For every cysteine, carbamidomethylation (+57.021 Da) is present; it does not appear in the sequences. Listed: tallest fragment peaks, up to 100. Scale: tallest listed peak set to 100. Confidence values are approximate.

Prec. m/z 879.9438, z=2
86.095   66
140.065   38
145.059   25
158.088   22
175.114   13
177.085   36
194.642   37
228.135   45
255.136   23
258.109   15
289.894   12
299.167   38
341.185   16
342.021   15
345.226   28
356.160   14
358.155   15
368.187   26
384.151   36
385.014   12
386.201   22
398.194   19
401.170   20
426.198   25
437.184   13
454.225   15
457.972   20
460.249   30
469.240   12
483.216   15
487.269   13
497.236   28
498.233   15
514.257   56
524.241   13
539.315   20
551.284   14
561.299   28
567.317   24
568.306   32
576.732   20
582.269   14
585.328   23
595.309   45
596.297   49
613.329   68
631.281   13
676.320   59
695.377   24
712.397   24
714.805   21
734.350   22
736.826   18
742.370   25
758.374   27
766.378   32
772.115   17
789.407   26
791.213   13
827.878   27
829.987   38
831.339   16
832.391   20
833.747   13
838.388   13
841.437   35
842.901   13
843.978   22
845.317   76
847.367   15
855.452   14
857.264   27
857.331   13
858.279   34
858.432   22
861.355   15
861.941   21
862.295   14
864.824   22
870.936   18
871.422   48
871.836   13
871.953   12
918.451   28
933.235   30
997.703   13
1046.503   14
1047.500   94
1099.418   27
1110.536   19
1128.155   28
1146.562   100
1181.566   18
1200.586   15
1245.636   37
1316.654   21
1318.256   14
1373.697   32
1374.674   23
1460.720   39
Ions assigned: y3 (345.226), y4 (460.249), y5 (561.299), y6 (676.320), y7 (789.407), y8 (918.451), y9 (1047.500), y10 (1146.562), y11 (1245.636), y12 (1316.654), y13 (1373.697), y14 (1460.720), y15^2 (766.378), b2 (228.135), b3 (299.167), b4 (386.201), b6 (514.257), b7 (613.329), b8 (712.397), b9 (841.437), b4-H2O (368.187), b5-NH3 (426.198), b6-NH3 (497.236), b7-H2O (595.309), b7-NH3 (596.297), b8-NH3 (695.377), b12-NH3 (1181.566), p-H2O^2 (870.936), p-NH3^2 (871.422), SG internal (145.059), imm L/I (86.095)
Ranked matches: {"LNASGAVVEELDTDAVR": 0.99}
Modified residues: none | Elemental formula: C73H123N21O29 | Mass error: -3.7 ppm | Matched intensity: 46% | Bonds covered: 13 of 16 | Precursor neutral mass: 1757.873 Da

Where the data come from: Sample species: Haloferax mediterranei ATCC 33500. Experimental condition: strain: R-4 (ATCC 33500); material: membrane fraction (detergent micelles); genotype: wild type; treatment: anaerobic with 50 mM nitrate (denitrifying); time: 6 days anaerobic incubation; medium: 20% salt water with 0.5% yeast extract; extract: Triton X-100 solubilised membrane proteins; method: reversed-phase peptide LC, positive ESI QTOF, Auto MS/MS. The peptides result from digestion with trypsin. Fragmentation type: CID.